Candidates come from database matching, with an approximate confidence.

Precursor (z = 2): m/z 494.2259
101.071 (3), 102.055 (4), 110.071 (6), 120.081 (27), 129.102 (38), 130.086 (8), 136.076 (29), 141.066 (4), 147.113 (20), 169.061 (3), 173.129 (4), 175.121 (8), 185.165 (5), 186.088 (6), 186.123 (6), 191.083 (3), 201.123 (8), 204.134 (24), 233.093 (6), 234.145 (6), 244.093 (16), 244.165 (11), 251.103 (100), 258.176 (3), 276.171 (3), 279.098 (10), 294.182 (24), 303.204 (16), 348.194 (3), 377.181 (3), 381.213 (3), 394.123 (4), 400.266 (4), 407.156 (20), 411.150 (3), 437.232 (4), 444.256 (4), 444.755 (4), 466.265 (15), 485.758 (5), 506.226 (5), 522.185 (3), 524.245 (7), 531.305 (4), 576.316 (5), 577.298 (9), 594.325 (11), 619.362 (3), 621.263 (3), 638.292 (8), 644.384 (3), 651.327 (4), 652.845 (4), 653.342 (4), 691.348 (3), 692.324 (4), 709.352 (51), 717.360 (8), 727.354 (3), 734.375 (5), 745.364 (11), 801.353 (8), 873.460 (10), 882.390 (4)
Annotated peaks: 101.071 immonium Q; 129.102 y1-H2O; 130.086 y1-NH3; 136.076 immonium Y; 147.113 y1; 186.123 y2-H2O; 204.134 y2; 244.093 int. DQ; 251.103 a2; 279.098 b2; 303.204 y3; 394.123 b3; 407.156 int. YDQ; 466.265 y4; 506.226 int. DQYV; 522.185 b4; 577.298 y5-NH3; 594.325 y5; 691.348 y6-H2O; 692.324 y6-NH3; 709.352 y6
Assignment: DYDQYVGK 99%
Mass error: +2.8 ppm; Bond coverage: 6 of 7; Protein: Small ribosomal subunit protein bS1 (Celly_0178, F0RGI8); Location: 188-195; Neutral mass: 986.437 Da; Order taken from the database: D1-Y2

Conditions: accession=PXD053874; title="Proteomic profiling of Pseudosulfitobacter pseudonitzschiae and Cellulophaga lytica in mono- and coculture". The study covers Cellulophaga lytica and Pseudosulfitobacter pseudonitzschiae. The sample: material: cells from agar colonies; medium: RMAR agar (1.2% agar). The digesting enzyme was trypsin. These are HCD spectra acquired on Orbitrap Exploris 480.